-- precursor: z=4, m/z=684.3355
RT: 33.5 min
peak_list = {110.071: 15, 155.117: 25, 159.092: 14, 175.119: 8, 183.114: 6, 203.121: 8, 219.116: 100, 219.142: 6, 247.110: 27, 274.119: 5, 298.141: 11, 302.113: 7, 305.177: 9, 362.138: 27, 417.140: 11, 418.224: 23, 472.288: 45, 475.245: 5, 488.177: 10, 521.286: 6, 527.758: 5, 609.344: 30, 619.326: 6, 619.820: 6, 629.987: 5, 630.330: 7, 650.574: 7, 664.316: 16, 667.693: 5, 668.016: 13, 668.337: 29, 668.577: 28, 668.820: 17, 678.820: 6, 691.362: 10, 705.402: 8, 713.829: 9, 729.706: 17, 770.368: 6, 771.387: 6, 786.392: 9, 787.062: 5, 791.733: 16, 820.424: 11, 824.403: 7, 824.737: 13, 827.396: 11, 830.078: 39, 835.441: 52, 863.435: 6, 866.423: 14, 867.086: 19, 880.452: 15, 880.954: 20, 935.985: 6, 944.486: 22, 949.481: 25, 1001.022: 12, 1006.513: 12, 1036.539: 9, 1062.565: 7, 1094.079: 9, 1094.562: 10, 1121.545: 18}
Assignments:
  110.071 Imm-H
  159.092 Imm-W
  175.119 y1
  183.114 b2-CH4SO
  219.116 a2
  247.110 b2
  274.119 int(DW-CO)
  298.141 b3-CH4SO
  302.113 int(DW)
  305.177 y5²⁺
  362.138 b3
  417.140 int(DWD)
  418.224 y7²⁺
  472.288 y4
  475.245 y8²⁺
  488.177 int(DWDA)
  609.344 y5
  629.987 y16³⁺
  668.337 parent-CH4SO⁴⁺
  691.362 y18³⁺
  729.706 y19³⁺
  791.733 y20³⁺
  830.078 y21³⁺
  835.441 y7
  880.452 y15²⁺
  880.954 y15²⁺ iso1
  944.486 y16²⁺
  949.481 y8
  1001.022 y17²⁺
  1036.539 y18²⁺
  1062.565 y9
Hits:
* M(+15.99)VDWDAIQAFRDHALNPEHPVTR - 99%
Mods: oxidation on M1
Molecular formula: C120H180N36O36S
Monoisotopic mass: 2733.3082 Da
Error: +1.7 ppm
Matched intensity: 65%
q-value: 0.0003
Protein: Pyruvate:ferredoxin oxidoreductase (nifJ, A0A4P9C5U9)
Observed mass: 2733.313 Da
Order not fixed by the main ion series: M1-V2, A9-A14, P17-E18, P20-T22

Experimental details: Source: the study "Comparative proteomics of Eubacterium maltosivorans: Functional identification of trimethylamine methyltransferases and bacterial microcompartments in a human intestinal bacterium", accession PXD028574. The sample under study is from Eubacterium maltosivorans. The protease used was trypsin. Instrument: Orbitrap Exploris 480; fragmentation: HCD.